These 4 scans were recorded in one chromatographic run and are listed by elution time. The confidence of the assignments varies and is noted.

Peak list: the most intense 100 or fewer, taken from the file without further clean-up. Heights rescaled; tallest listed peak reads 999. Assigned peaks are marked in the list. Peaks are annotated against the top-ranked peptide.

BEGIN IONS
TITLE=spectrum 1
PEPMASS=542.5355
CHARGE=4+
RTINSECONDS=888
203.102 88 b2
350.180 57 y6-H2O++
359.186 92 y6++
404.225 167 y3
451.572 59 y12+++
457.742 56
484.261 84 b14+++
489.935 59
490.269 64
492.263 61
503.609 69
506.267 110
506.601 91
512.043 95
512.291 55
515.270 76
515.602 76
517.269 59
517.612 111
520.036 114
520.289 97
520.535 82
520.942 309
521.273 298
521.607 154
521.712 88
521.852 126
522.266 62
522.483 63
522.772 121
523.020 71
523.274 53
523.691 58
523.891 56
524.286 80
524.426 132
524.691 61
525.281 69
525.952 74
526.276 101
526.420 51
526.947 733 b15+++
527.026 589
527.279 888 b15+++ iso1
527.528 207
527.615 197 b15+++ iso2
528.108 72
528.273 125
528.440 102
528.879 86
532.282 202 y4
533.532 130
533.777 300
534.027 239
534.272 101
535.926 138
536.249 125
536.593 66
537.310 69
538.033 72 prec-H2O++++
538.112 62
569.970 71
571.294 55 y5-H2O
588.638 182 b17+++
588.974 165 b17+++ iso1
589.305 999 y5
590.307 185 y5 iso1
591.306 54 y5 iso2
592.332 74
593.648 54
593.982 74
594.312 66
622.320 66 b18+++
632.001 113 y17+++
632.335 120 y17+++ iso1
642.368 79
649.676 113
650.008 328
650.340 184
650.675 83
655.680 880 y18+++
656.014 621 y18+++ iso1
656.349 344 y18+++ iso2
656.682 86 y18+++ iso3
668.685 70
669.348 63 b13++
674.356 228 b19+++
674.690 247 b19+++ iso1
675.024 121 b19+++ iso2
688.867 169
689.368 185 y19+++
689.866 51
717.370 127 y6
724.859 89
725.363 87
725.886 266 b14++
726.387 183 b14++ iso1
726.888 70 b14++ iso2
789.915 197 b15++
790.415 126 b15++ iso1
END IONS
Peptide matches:
  TTAIQKGDHKAGEIQGQTRQ: almost certain, 99%
Molecular formula: C89H151N31O32
Theoretical neutral mass: 2166.1141 Da
Bonds covered: 11 of 19
Residues whose order the peaks leave open: I4-D8, H9-E13

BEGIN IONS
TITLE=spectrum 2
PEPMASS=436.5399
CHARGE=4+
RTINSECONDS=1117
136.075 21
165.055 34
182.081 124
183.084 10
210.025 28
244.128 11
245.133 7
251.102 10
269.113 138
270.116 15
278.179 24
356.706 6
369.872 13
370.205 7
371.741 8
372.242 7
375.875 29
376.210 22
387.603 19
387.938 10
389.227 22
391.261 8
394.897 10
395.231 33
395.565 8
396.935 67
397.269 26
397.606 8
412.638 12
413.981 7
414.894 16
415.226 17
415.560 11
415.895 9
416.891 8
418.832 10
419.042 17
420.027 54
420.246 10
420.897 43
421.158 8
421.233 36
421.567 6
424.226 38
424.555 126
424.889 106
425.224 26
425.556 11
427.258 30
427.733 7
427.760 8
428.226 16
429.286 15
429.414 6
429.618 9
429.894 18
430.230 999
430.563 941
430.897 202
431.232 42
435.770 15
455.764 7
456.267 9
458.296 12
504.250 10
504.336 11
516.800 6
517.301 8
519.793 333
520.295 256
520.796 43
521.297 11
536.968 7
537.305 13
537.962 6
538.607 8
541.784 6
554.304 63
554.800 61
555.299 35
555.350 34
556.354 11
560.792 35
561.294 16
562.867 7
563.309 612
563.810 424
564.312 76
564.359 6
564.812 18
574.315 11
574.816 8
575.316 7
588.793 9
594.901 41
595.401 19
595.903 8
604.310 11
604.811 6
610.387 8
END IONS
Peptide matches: no peptide assigned

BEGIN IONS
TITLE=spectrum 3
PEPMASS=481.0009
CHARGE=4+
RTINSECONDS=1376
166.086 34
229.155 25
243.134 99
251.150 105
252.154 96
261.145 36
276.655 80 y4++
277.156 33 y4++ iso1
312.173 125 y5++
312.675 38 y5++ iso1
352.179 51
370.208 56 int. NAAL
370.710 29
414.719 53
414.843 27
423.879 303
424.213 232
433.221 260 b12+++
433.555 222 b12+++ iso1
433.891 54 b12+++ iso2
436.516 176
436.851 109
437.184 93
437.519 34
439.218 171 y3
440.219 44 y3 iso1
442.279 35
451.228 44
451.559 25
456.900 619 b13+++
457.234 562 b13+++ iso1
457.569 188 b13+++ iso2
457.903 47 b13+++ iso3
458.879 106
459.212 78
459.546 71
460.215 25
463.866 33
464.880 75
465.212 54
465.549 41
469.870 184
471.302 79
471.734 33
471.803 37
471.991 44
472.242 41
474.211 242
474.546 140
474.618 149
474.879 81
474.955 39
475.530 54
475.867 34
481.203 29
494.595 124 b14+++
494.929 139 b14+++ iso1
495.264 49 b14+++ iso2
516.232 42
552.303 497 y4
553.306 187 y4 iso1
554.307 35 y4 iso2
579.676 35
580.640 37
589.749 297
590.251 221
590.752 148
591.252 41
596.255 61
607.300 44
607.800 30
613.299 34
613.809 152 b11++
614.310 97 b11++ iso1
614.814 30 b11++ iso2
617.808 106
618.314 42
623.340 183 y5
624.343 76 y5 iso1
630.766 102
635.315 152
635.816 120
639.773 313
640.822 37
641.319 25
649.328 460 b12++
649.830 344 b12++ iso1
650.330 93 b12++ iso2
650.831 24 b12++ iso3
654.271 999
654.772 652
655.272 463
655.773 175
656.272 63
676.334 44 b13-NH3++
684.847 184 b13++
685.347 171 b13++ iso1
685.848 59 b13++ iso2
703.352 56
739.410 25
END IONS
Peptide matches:
  ALAERQKAEDNAALEKY as its M+1 isotope: highly likely, 90%
Molecular formula: C82H134N24O29
Theoretical neutral mass: 1918.9749 Da
Bonds covered: 4 of 16
Residues whose order the peaks leave open: A1-N11, E15-Y17

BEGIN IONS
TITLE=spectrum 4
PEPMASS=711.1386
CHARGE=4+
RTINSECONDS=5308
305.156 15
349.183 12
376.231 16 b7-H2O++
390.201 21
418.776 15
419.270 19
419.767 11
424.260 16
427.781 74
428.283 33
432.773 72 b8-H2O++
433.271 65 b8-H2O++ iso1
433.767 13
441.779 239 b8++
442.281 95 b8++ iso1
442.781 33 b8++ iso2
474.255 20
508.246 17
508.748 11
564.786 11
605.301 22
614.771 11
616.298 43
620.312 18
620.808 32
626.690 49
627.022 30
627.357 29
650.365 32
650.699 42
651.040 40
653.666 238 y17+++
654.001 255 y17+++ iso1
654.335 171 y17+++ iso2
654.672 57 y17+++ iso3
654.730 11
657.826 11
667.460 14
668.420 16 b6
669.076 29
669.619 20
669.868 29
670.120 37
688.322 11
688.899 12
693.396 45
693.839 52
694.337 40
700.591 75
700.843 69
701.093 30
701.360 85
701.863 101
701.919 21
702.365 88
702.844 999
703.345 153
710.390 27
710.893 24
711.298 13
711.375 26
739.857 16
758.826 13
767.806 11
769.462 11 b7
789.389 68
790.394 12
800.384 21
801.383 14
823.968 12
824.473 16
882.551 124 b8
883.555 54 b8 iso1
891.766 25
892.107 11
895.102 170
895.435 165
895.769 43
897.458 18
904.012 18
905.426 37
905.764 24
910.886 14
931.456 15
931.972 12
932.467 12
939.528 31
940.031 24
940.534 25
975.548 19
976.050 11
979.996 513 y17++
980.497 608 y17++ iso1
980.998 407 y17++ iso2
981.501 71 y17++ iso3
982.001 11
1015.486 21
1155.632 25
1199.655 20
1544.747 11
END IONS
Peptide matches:
  KRLGVNTIPGIEEVNIFKDDSVIHF as its M+1 isotope: about even, 60%

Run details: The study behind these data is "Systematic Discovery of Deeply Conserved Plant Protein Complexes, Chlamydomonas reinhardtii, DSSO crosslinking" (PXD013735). The sample was taken from Chlamydomonas reinhardtii. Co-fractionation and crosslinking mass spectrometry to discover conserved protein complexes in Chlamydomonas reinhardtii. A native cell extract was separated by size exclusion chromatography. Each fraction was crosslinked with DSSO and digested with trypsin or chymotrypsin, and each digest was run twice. Sample details: run type: fraction series; strain: UTEX 90; material: whole-cell native extract; treatment: DSSO crosslinking (0.5 mM, 1 hour); extract: size exclusion chromatography fraction of native extract; fraction: SEC fraction 16. The proteins had been digested by chymotrypsin. Run on Orbitrap Fusion Lumos, fragmented with CID.